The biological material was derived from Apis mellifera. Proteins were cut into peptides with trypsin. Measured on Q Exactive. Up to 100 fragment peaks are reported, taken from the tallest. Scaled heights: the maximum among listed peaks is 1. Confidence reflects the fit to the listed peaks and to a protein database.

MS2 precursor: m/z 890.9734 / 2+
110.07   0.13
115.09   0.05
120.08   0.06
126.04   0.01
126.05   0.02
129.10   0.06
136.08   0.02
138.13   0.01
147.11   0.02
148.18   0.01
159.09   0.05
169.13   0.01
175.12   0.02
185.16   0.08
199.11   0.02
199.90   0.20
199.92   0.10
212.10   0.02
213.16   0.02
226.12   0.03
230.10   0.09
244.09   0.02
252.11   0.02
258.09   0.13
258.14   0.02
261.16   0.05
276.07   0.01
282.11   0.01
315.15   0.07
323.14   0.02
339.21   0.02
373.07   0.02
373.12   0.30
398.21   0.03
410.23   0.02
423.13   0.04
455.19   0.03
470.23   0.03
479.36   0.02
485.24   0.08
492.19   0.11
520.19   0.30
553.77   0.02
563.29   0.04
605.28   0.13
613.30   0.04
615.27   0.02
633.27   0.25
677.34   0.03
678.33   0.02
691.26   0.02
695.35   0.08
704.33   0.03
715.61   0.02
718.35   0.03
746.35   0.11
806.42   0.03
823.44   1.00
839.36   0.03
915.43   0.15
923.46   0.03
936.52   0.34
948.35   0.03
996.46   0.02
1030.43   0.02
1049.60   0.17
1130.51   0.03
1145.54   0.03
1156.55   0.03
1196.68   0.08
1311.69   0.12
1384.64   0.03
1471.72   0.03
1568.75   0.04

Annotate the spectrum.
* 147.11 = y1 +K
* 261.16 = y2 +N
* 398.21 = y3 +H
* 485.24 = y4 +S
* 613.30 = y5 +Q
* 823.44 = y7 +PI
* 936.52 = y8 +I
* 1049.60 = y9 +I
* 1196.68 = y10 +F
* 1311.69 = y11 +D
* 1471.72 = y12 +C(+57.02)
* 213.16 = b2 +LV
* 129.10 = y1-H2O
* 806.42 = y7-NH3
* 185.16 = a2
* 230.10 = internal PC(+57.02)-CO
* 252.11 = internal HN
* 258.09 = internal PC(+57.02)
* 373.12 = internal PC(+57.02)D
* 423.13 = internal C(+57.02)DF
* 520.19 = internal PC(+57.02)DF
* 563.29 = internal PIQSH
* 633.27 = internal PC(+57.02)DFI
* 677.34 = internal PIQSHN
* 746.35 = internal PC(+57.02)DFII
* 110.07 = imm H
* 120.08 = imm F

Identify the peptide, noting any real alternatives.
LVPC(+57.02)DFIIPIQSHNK
P(correct): 0.99

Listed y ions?
y1, y2, y3, y4, y5, y7, y8, y9, y10, y11 and y12.

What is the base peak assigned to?
m/z 823.44 is labelled y7, which refers to the last 7 residues (PIQSHNK), charge 1+.